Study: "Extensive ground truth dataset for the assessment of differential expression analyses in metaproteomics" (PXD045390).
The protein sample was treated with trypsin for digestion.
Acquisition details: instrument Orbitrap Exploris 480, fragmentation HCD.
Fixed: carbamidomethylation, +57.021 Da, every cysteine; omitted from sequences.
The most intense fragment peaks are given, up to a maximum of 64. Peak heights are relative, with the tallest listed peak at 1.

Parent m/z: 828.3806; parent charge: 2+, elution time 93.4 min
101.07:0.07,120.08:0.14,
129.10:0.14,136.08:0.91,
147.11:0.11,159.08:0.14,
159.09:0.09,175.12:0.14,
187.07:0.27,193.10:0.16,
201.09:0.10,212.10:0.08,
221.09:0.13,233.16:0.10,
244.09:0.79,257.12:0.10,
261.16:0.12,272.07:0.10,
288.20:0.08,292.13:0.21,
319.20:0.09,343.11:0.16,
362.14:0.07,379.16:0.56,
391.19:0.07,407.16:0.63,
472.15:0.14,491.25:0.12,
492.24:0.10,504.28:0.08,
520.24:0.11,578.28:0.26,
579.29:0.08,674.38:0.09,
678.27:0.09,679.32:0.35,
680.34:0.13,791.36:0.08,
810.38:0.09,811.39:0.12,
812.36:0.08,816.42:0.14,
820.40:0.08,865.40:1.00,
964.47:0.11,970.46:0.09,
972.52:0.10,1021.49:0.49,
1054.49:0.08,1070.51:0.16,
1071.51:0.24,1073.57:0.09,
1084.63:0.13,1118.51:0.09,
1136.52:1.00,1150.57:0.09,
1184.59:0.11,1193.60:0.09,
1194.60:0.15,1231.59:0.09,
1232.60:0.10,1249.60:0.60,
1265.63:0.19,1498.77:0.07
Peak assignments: 129.10 y1-H2O, 136.08 immonium Y, 147.11 y1, 159.08 a2, 159.09 immonium W, 187.07 b2, 193.10 int(GY-CO), 221.09 int(GY), 244.09 b3, 292.13 int(AGY), 319.20 y3, 379.16 a4, 407.16 b4, 491.25 y5, 492.24 a5, 520.24 b5, 578.28 y6, 679.32 y7, 865.40 y8, 964.47 y9, 1021.49 y10, 1118.51 y11-H2O, 1136.52 y11, 1231.59 y12-H2O, 1232.60 y12-H2O M+1, 1249.60 y12
Top candidate: DAGYIDGVWTSGDATK
Confidence in the match: 99%
PTMs: none | Chemical formula: C72H106N18O27 | Bonds covered: 12 of 15 | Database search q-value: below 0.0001 | Observed mass: 1654.747 Da | Order not shown by the fragments: D1-A2, G12-D13, A14-T15